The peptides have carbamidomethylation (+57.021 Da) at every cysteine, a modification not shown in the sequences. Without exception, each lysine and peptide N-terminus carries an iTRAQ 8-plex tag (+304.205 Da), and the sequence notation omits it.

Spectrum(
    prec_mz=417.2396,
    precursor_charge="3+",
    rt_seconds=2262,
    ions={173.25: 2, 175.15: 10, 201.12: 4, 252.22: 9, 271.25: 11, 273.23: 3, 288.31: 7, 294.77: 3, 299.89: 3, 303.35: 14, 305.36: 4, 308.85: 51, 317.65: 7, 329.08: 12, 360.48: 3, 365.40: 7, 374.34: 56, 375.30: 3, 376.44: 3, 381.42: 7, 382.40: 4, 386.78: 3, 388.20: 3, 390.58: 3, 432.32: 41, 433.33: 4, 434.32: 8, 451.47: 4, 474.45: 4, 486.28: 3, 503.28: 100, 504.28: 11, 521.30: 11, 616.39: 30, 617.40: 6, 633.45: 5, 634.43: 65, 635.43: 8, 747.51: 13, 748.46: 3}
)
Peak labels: y4 (503.28) | b3 (634.43) | b4^2 (374.34) | y5^2 (308.85) | y3 (432.32) | y5 (616.39) | y2 (303.35) | b4 (747.51) | y4 M+1 (504.28) | b2 (521.30) | y1 (175.15) | y4^2 (252.22) | b1 (434.32) | b3 M+1 (635.43) | y5 M+1 (617.40) | b6^2 (474.45) | y3 M+1 (433.33) | b4 M+1 (748.46) | y4-NH3 (486.28)
First choice: ESLLAEQR
Est. probability: 0.99
Modified residues: only the fixed ones; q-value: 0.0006; Order not fixed by the main ion series: none

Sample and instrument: The sample material stems from Rattus rattus. Sample conditions: material: INS-1E insulinoma cells; strain: INS-1E. Proteolysis was carried out with trypsin. Note that the data were acquired on LTQ Orbitrap Velos with CID fragmentation. Fragments were measured at unit resolution, so match them within 0.5 m/z.